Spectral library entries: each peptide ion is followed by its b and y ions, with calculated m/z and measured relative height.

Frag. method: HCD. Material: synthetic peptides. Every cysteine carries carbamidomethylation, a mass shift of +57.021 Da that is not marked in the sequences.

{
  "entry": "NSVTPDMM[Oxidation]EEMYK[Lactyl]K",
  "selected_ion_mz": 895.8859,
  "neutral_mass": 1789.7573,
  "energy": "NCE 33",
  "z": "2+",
  "moz": [147.1128, 202.0822, 301.1506, 347.2289, 402.1983, 510.2922, 641.3327, 695.2904, 770.3753, 899.4179, 1046.4532, 1177.4938, 1292.5208, 1389.5735, 1490.6212],
  "y": [22, 83, 100, 44, 38, 31, 31, 41, 20, 18, 7, 18, 15, 71, 18],
  "ion": ["y1", "b2", "b3", "y2", "b4", "y3", "y4", "y10 2+", "y5", "y6", "y7", "y8", "y9", "y10", "y11"]
}

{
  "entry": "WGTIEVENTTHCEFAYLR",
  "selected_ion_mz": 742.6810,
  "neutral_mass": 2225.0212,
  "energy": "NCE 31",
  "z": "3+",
  "moz": [175.1190, 244.1080, 288.2030, 345.1557, 451.2664, 458.2398, 479.7262, 522.3035, 548.2557, 587.2824, 598.7795, 649.3033, 669.3719, 706.3248, 770.8461, 779.3356, 798.4145, 815.3934, 820.3803, 852.8698, 884.9016, 929.4363, 941.4436, 958.4451, 991.9675, 1020.4782, 1026.4620, 1095.5040, 1196.5518, 1297.5994, 1411.6423, 1540.6849, 1639.7533, 1768.7959],
  "y": [54, 56, 18, 71, 17, 1, 4, 17, 49, 6, 10, 15, 20, 26, 61, 3, 43, 3, 66, 2, 100, 5, 56, 62, 19, 50, 3, 51, 33, 13, 12, 21, 4, 3],
  "ion": ["y1", "b2", "y2", "b3", "y3", "b4", "y7 2+", "y4", "y8 2+", "b5", "y9 2+", "y10 2+", "y5", "y11 2+", "y12 2+", "b13 2+", "y6", "b7", "y13 2+", "b14 2+", "y14 2+", "b8", "y15 2+", "y7", "y16 2+", "y17 2+", "b17 2+", "y8", "y9", "y10", "y11", "y12", "y13", "y14"]
}

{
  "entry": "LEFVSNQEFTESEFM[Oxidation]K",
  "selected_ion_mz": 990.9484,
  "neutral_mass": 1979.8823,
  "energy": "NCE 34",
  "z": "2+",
  "moz": [147.1128, 243.1339, 294.1482, 390.2024, 441.2166, 570.2592, 657.2913, 786.3339, 887.3815, 947.4469, 1034.4500, 1163.4926, 1291.5511, 1405.5940, 1411.6376, 1492.6261],
  "y": [15, 100, 16, 34, 14, 6, 14, 6, 13, 3, 8, 9, 4, 3, 4, 8],
  "ion": ["y1", "b2", "y2", "b3", "y3", "y4", "y5", "y6", "y7", "b8", "y8", "y9", "y10", "y11", "b12", "y12"]
}

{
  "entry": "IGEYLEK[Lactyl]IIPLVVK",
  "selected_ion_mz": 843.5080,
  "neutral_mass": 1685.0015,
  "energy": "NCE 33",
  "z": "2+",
  "moz": [147.1128, 171.1128, 246.1812, 300.1554, 345.2496, 463.2187, 555.3865, 668.4705, 781.5546, 905.4615, 981.6707, 1110.7133, 1223.7974],
  "y": [37, 32, 39, 32, 15, 24, 100, 19, 24, 16, 18, 25, 14],
  "ion": ["y1", "b2", "y2", "b3", "y3", "b4", "y5", "y6", "y7", "b7", "y8", "y9", "y10"]
}

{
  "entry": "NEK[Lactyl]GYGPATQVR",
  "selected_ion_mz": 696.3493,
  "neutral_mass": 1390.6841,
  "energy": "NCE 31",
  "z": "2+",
  "moz": [175.1190, 244.0928, 274.1874, 361.1612, 402.2459, 409.6876, 444.2089, 445.2061, 501.2303, 503.2936, 574.3307, 574.8066, 664.2937, 671.3835, 721.3151, 728.4050, 891.4683, 948.4897, 1148.6058],
  "y": [19, 9, 4, 2, 9, 1, 42, 18, 7, 8, 3, 14, 2, 30, 6, 58, 22, 100, 33],
  "ion": ["y1", "b2", "y2", "b6 2+", "y3", "b7 2+", "b3", "b8 2+", "b4", "y4", "y5", "y10 2+", "b5", "y6", "b6", "y7", "y8", "y9", "y10"]
}

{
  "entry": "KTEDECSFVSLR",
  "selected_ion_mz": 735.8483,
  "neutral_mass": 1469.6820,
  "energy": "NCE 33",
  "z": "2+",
  "moz": [175.1190, 230.1499, 288.2030, 359.1925, 375.2350, 474.2195, 474.3035, 603.2620, 621.3719, 708.4039, 850.3247, 868.4346, 997.4772, 1096.4615, 1112.5040, 1183.4935, 1241.5466, 1296.5776, 1342.5944],
  "y": [28, 7, 5, 5, 18, 12, 11, 2, 10, 22, 3, 39, 38, 4, 45, 3, 68, 2, 100],
  "ion": ["y1", "b2", "y2", "b3", "y3", "b4", "y4", "b5", "y5", "y6", "b7", "y7", "y8", "b9", "y9", "b10", "y10", "b11", "y11"]
}

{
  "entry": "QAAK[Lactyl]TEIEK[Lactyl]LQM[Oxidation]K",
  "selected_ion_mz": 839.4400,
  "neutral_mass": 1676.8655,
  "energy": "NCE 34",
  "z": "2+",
  "moz": [147.1128, 200.1030, 271.1401, 294.1482, 422.2068, 471.2562, 535.2908, 572.2982, 572.3038, 735.4069, 775.4107, 864.4495, 977.5336, 1106.5762, 1207.6239, 1407.7400, 1478.7771],
  "y": [53, 69, 100, 70, 25, 20, 40, 11, 11, 39, 39, 56, 61, 40, 82, 21, 15],
  "ion": ["y1", "b2", "b3", "y2", "y3", "b4", "y4", "b9 2+", "b5", "y5", "y12 2+", "y6", "y7", "y8", "y9", "y10", "y11"]
}

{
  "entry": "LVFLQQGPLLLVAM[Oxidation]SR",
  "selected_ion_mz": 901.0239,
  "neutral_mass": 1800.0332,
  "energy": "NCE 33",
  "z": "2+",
  "moz": [175.1190, 213.1598, 262.1510, 360.2282, 409.1864, 473.3122, 480.2235, 579.2919, 601.3708, 692.3760, 805.4600, 1015.5969, 1072.6183, 1200.6769, 1328.7355, 1441.8196],
  "y": [31, 79, 12, 99, 12, 11, 29, 24, 11, 32, 14, 36, 100, 52, 23, 9],
  "ion": ["y1", "b2", "y2", "b3", "y3", "b4", "y4", "y5", "b5", "y6", "y7", "y9", "y10", "y11", "y12", "y13"]
}

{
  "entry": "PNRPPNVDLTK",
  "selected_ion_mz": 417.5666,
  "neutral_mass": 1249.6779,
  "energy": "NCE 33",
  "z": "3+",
  "moz": [147.1128, 184.6057, 212.1030, 233.1321, 248.1605, 281.6584, 288.1736, 338.6799, 361.2445, 368.2041, 388.2141, 442.2478, 445.7276, 465.2568, 476.2715, 502.2696, 520.2984, 575.3399, 577.3198, 676.3525, 689.3828, 775.4210, 786.4356, 883.4883, 890.4479, 1003.5320],
  "y": [100, 7, 20, 17, 77, 4, 2, 35, 38, 36, 13, 5, 79, 11, 19, 5, 17, 31, 59, 41, 5, 6, 7, 21, 93, 7],
  "ion": ["y1", "b3 2+", "b2", "b4 2+", "y2", "b5 2+", "y5 2+", "b6 2+", "y3", "b3", "b7 2+", "y8 2+", "b8 2+", "b4", "y4", "b9 2+", "y9 2+", "y5", "y10 2+", "b6", "y6", "b7", "y7", "y8", "b8", "b9"]
}

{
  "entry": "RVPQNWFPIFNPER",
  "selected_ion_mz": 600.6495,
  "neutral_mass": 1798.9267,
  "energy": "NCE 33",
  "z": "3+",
  "moz": [175.1190, 241.1477, 256.1768, 298.1692, 391.2088, 401.2143, 436.7349, 481.2881, 510.2691, 515.2573, 595.3311, 662.3256, 775.4097, 781.4104, 872.4625, 928.4788, 1019.5309],
  "y": [11, 1, 8, 2, 2, 6, 10, 11, 1, 6, 43, 22, 10, 31, 100, 15, 9],
  "ion": ["y1", "b4 2+", "b2", "b5 2+", "b6 2+", "y3", "y7 2+", "b4", "y8 2+", "y4", "b5", "y5", "y6", "b6", "y7", "b7", "y8"]
}